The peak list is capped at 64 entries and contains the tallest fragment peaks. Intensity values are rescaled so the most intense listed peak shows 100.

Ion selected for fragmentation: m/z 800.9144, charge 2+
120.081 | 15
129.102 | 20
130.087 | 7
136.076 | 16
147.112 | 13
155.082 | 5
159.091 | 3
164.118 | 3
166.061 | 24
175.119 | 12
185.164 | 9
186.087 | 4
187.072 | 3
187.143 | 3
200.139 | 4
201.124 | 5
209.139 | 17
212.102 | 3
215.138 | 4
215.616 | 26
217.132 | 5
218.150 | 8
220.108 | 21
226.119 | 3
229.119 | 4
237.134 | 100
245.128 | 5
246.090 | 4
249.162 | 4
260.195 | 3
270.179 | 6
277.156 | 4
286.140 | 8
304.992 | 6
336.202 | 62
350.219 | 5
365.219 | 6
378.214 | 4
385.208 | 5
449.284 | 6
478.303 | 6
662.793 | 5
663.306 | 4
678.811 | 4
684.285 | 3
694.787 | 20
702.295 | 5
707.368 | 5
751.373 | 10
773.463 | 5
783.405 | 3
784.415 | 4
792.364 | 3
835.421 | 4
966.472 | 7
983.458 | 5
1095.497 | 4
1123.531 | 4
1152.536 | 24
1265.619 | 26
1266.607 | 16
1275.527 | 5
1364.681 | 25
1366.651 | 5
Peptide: VHVIGEMQNDLFAK - 99%
Elemental formula: C71H113N19O21S; Precursor error: +4.0 ppm; Intensity explained: 60%; Cleavages seen: 12 of 13; Measured neutral mass: 1599.814 Da; Termini: one end was not made by the enzyme
Identified fragments: 120.081 (imm(F)), 129.102 (y1-H2O), 130.087 (y1-NH3), 147.112 (y1), 187.072 (GE internal), 200.139 (y2-H2O), 201.124 (y2-NH3), 209.139 (a2), 218.150 (y2), 229.119 (DL internal), 237.134 (b2), 270.179 (VIG internal), 336.202 (b3), 350.219 (HVI internal), 365.219 (y3), 449.284 (b4), 478.303 (y4), 707.368 (y6), 751.373 (y13^2), 835.421 (y7), 966.472 (y8), 1095.497 (y9), 1123.531 (b10), 1152.536 (y10), 1265.619 (y11), 1364.681 (y12), 1366.651 (b12-NH3)

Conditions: Proteolysis: trypsin. The spectra come from Q Exactive HF-X, and fragmentation was by HCD.